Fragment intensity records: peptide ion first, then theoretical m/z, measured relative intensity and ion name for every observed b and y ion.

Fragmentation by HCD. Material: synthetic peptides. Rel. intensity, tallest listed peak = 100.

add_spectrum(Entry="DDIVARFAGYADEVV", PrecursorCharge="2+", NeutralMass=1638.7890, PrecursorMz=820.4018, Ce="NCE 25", ms2=[(118.086, 4, "y1"), (217.155, 41, "y2"), (231.061, 3, "b2"), (344.145, 49, "b3"), (346.197, 3, "y3"), (443.214, 20, "b4"), (461.224, 3, "y4"), (514.251, 8, "b5"), (532.261, 6, "y5"), (554.775, 20, "b10^2"), (590.293, 21, "b11^2"), (647.807, 45, "b12^2"), (670.352, 15, "b6"), (695.325, 4, "y6"), (712.328, 100, "b13^2"), (752.346, 6, "y7"), (761.862, 17, "b14^2"), (817.420, 16, "b7"), (888.457, 71, "b8"), (945.479, 22, "b9"), (970.452, 2, "y9"), (1108.542, 71, "b10"), (1126.553, 7, "y10"), (1179.579, 46, "b11"), (1197.590, 12, "y11"), (1294.606, 25, "b12"), (1296.658, 7, "y12"), (1423.649, 84, "b13"), (1522.717, 3, "b14")])

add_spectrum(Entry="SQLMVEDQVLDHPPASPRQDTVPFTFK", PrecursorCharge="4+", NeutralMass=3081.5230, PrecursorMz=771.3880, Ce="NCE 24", ms2=[(147.113, 7, "y1"), (216.098, 85, "b2"), (294.181, 3, "y2"), (329.182, 43, "b3"), (460.222, 10, "b4"), (559.291, 5, "b5"), (563.298, 2, "y15^3"), (639.350, 5, "y5"), (647.327, 3, "y17^3"), (710.353, 2, "b19^3"), (747.391, 2, "y13^2"), (760.731, 6, "y20^3"), (795.385, 2, "b14^2"), (795.917, 3, "y14^2"), (799.073, 11, "y21^3"), (839.466, 3, "y7"), (842.087, 48, "y22^3"), (844.444, 26, "y15^2"), (875.110, 63, "y23^3"), (912.973, 6, "y16^2"), (918.790, 98, "y24^3"), (954.493, 2, "y8"), (956.485, 100, "y25^3"), (970.487, 7, "y17^2"), (1027.029, 7, "y18^2"), (1076.563, 2, "y19^2"), (1140.592, 3, "y20^2"), (1198.106, 2, "y21^2")])

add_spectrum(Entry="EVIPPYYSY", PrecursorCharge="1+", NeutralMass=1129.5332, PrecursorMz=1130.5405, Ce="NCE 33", ms2=[(182.081, 1, "y1"), (229.118, 3, "b2"), (269.113, 2, "y2"), (342.202, 1, "b3"), (432.177, 2, "y3"), (439.255, 1, "b4"), (536.308, 1, "b5"), (595.240, 1, "y4"), (692.293, 8, "y5"), (699.371, 1, "b6"), (789.345, 100, "y6"), (862.435, 2, "b7"), (902.429, 1, "y7"), (949.467, 1, "b8")])

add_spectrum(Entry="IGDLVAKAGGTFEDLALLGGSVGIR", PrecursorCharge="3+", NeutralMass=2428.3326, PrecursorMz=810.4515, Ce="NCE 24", ms2=[(171.113, 1, "b2"), (175.119, 4, "y1"), (286.140, 2, "b3"), (288.203, 3, "y2"), (345.224, 8, "y3"), (379.730, 1, "y8^2"), (399.224, 2, "b4"), (413.245, 1, "b9^2"), (436.272, 1, "y9^2"), (444.293, 5, "y4"), (471.790, 1, "y10^2"), (498.292, 6, "b5"), (528.332, 1, "y11^2"), (531.325, 5, "y5"), (565.814, 1, "b12^2"), (569.329, 4, "b6"), (588.346, 26, "y6"), (630.335, 1, "b13^2"), (645.368, 100, "y7"), (687.849, 18, "b14^2"), (697.424, 3, "b7"), (744.391, 13, "b15^2"), (758.452, 33, "y8"), (768.461, 3, "b8"), (779.909, 35, "b16^2"), (825.483, 2, "b9"), (836.451, 22, "b17^2"), (866.965, 1, "y18^2"), (871.536, 15, "y9"), (882.504, 1, "b10"), (892.993, 6, "b18^2"), (921.504, 2, "b19^2"), (931.013, 1, "y19^2"), (942.573, 8, "y10"), (950.015, 1, "b20^2"), (966.531, 1, "y20^2"), (983.552, 1, "b11"), (993.531, 1, "b21^2"), (1016.065, 1, "y21^2"), (1055.657, 1, "y11"), (1071.576, 1, "b23^2"), (1128.118, 1, "b24^2"), (1130.121, 1, "y23^2"), (1130.620, 1, "b12"), (1158.632, 1, "y24^2"), (1170.684, 1, "y12"), (1259.663, 1, "b13"), (1374.690, 2, "b14"), (1487.774, 1, "b15"), (1558.811, 2, "b16"), (1671.895, 1, "b17")])

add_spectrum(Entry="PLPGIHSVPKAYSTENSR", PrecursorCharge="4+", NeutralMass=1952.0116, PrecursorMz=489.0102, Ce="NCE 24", ms2=[(175.119, 1, "y1"), (211.144, 14, "b2"), (308.184, 2, "b6^2"), (351.700, 1, "b7^2"), (376.194, 2, "y3"), (401.235, 1, "b8^2"), (420.908, 2, "b12^3"), (428.693, 1, "y7^2"), (449.919, 1, "b13^3"), (478.302, 1, "b5"), (492.579, 2, "y13^3"), (505.237, 2, "y4"), (526.616, 1, "b15^3"), (530.274, 1, "y14^3"), (549.281, 1, "y15^3"), (564.630, 1, "b16^3"), (576.786, 6, "y10^2"), (581.632, 100, "y16^3"), (606.284, 3, "y5"), (619.327, 9, "y17^3"), (626.320, 1, "y11^2"), (669.836, 6, "y12^2"), (693.316, 4, "y6"), (738.365, 2, "y13^2"), (801.462, 1, "b8"), (823.418, 1, "y15^2"), (856.380, 2, "y7"), (927.417, 1, "y8")])

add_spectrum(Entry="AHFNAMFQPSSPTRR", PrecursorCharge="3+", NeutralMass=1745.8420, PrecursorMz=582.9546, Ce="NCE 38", ms2=[(175.119, 28, "y1"), (209.103, 100, "b2"), (308.680, 1, "y5^2"), (356.172, 15, "b3"), (400.722, 15, "y7^2"), (464.752, 2, "y8^2"), (470.215, 6, "b4"), (529.320, 5, "y4"), (538.286, 5, "y9^2"), (541.252, 9, "b5"), (603.806, 8, "y10^2"), (616.353, 4, "y5"), (639.325, 13, "y11^2"), (672.292, 7, "b6"), (696.346, 28, "y12^2"), (703.385, 3, "y6"), (769.880, 51, "y13^2"), (800.437, 19, "y7"), (928.496, 4, "y8"), (1075.564, 3, "y9")])

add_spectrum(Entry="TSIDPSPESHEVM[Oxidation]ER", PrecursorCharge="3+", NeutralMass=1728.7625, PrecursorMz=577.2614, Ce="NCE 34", ms2=[(175.119, 7, "y1"), (189.087, 32, "b2"), (304.162, 2, "y2"), (408.687, 5, "y6^2"), (417.198, 5, "b4"), (451.197, 6, "y3"), (452.203, 15, "y7^2"), (516.724, 5, "y8^2"), (550.265, 9, "y4"), (565.251, 100, "y9^2"), (608.767, 30, "y10^2"), (657.293, 57, "y11^2"), (679.308, 17, "y5"), (714.807, 14, "y12^2"), (771.349, 2, "y13^2"), (816.367, 12, "y6"), (903.399, 17, "y7"), (1032.442, 5, "y8"), (1129.494, 23, "y9"), (1216.526, 4, "y10"), (1313.579, 2, "y11")])

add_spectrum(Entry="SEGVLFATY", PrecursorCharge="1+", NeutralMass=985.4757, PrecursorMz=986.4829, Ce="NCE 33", ms2=[(182.081, 10, "y1"), (217.082, 32, "b2"), (274.103, 100, "b3"), (283.129, 41, "y2"), (354.166, 5, "y3"), (373.172, 75, "b4"), (486.256, 28, "b5"), (501.234, 3, "y4"), (614.318, 2, "y5"), (633.324, 6, "b6"), (704.361, 3, "b7"), (805.409, 2, "b8")])

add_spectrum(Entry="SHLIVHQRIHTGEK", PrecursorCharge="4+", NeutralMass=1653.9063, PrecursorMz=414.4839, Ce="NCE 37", ms2=[(147.113, 23, "y1"), (167.092, 15, "y3^2"), (225.098, 100, "b2"), (276.155, 5, "y2"), (324.523, 1, "b8^3"), (333.177, 15, "y3"), (338.182, 62, "b3"), (369.200, 4, "y9^3"), (402.223, 1, "y10^3"), (407.904, 2, "b10^3"), (434.225, 18, "y4"), (451.266, 16, "b4"), (484.767, 9, "y8^2"), (486.280, 3, "b8^2"), (542.822, 2, "b9^2"), (550.335, 6, "b5"), (553.297, 21, "y9^2"), (571.283, 6, "y5"), (602.831, 14, "y10^2"), (659.373, 5, "y11^2"), (684.367, 2, "y6"), (690.386, 1, "b12^2"), (968.527, 8, "y8"), (1105.586, 2, "y9")])

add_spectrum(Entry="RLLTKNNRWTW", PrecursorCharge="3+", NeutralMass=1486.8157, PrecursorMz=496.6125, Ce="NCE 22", ms2=[(205.097, 64, "y1"), (306.145, 13, "y2"), (306.713, 5, "b5^2"), (363.735, 7, "b6^2"), (383.277, 6, "b3"), (438.709, 9, "y6^2"), (484.324, 24, "b4"), (498.807, 23, "b8^2"), (502.757, 7, "y7^2"), (591.846, 27, "b9^2"), (612.419, 22, "b5"), (642.370, 100, "b10^2"), (648.325, 7, "y4"), (666.365, 6, "y10^2"), (762.368, 15, "y5"), (876.411, 24, "y6")])